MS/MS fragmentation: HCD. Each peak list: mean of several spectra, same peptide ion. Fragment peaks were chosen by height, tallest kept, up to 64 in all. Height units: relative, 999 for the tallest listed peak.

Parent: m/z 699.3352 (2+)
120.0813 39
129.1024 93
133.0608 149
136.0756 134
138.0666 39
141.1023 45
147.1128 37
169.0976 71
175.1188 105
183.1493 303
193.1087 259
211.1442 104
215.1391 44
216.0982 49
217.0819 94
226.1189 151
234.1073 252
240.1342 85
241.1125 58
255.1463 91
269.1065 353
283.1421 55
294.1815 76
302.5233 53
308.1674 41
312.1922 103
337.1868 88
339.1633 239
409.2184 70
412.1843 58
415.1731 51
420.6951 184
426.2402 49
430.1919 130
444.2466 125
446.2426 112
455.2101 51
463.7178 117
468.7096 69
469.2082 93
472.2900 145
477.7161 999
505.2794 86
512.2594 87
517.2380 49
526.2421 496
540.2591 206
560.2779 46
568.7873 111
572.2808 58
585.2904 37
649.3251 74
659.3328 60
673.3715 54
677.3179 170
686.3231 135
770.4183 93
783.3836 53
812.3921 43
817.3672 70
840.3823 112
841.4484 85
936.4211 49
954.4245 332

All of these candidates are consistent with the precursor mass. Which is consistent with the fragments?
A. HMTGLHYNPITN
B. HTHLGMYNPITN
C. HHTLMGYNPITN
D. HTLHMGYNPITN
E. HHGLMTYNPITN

Selected: A, HMTGLHYNPITN.

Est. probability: 99%
Explained peaks:
mz,ion
477.7161,b8++
526.2421,b9++
269.1065,b2+
954.4245,b8+
183.1493,int PI-CO
234.1073,y2+
339.1633,b6++
540.2591,b5+
420.6951,b7++
677.3179,b6+
133.0608,y1+
136.0756,Y immonium
444.2466,y4+
840.3823,b7+
211.1442,int PI
312.1922,int PIT
217.0819,y2-NH3+
512.2594,a5+
294.1815,int PIT-H2O
649.3251,a6+
409.2184,int TGLH
468.7096,b8-H2O++
241.1125,a2+
415.1731,int HYN
426.2402,y4-H2O+
936.4211,b8-H2O+
216.0982,y2-H2O+
517.2380,b9-H2O++
215.1391,int IT
812.3921,a7+
308.1674,int GLH